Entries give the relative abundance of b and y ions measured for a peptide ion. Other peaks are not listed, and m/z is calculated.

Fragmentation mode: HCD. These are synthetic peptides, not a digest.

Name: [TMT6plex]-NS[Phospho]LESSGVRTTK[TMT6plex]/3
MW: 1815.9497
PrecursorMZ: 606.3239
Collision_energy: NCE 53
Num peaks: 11
344.213 999 b1
367.740 20 y4++
376.276 769 y1
417.274 20 y5++
445.785 40 y6++
477.323 549 y2
489.301 30 y7++
511.211 50 b2
532.817 100 y8++
578.371 519 y3
597.338 20 y9++

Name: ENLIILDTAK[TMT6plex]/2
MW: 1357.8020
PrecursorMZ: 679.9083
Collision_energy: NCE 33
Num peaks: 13
244.093 539 b2
357.177 999 b3
376.276 370 y1
447.313 290 y2
470.261 370 b4
548.361 450 y3
583.345 110 b5
663.387 789 y4
696.429 20 b6
776.472 909 y5
889.556 749 y6
1002.640 160 y7
1115.724 10 y8

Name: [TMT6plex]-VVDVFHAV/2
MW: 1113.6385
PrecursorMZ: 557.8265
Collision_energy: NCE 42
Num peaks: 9
118.086 20 y1
189.123 30 y2
326.182 90 y3
329.239 190 b1
428.307 90 b2
463.768 20 b6++
543.334 999 b3
642.402 559 b4
789.471 300 b5

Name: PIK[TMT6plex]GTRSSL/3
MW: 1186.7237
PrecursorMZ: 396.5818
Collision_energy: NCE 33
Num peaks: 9
132.102 20 y1
211.144 40 b2
219.134 10 y2
284.705 30 b3++
489.301 999 y7++
528.822 20 b8++
545.843 490 y8++
563.315 10 y5
620.336 140 y6